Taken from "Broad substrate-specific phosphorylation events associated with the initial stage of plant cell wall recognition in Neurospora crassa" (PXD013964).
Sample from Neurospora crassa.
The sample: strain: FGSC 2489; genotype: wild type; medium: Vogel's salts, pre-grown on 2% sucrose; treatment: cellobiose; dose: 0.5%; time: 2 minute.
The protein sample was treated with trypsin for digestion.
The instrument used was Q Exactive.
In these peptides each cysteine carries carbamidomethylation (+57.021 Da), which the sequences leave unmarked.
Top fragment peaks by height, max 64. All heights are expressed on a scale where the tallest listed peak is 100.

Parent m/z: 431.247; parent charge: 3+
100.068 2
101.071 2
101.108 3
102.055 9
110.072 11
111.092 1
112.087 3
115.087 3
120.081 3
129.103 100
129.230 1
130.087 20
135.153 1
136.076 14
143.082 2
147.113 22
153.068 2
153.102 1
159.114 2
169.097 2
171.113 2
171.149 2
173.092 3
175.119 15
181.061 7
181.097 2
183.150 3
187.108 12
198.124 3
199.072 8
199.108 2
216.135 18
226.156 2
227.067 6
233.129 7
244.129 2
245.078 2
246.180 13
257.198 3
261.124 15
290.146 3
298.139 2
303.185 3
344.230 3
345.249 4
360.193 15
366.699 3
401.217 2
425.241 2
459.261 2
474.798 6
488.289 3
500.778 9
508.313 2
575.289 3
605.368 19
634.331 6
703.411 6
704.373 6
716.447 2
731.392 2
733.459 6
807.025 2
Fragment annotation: imm K (101.11) | a1 (102.06) | y1-H2O (129.10) | y1-NH3 (130.09) | imm Y (136.08) | y1 (147.11) | b2-H2O (227.07) | b2 (245.08) | y2 (246.18) | y5²⁺ (303.19) | internal-SKK (344.23) | y3 (345.25) | internal-PYV (360.19) | precursor-H2O³⁺ (425.24) | internal-PYVV (459.26) | y8²⁺ (474.80) | internal-KPYV (488.29) | y4 (508.31) | y5 (605.37) | y6 (733.46)
Proposed peptides:
- EDVSKKPYVVK 99%
Molecular formula: C59H98N14O18
Monoisotopic mass: 1290.7184 Da
Backbone bonds with an ion: 8 of 10
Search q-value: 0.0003
Protein match: 60S ribosomal protein L8 (NCU04779, Q7S630)
Protein positions: 75-85
Protein's organism: Neurospora crassa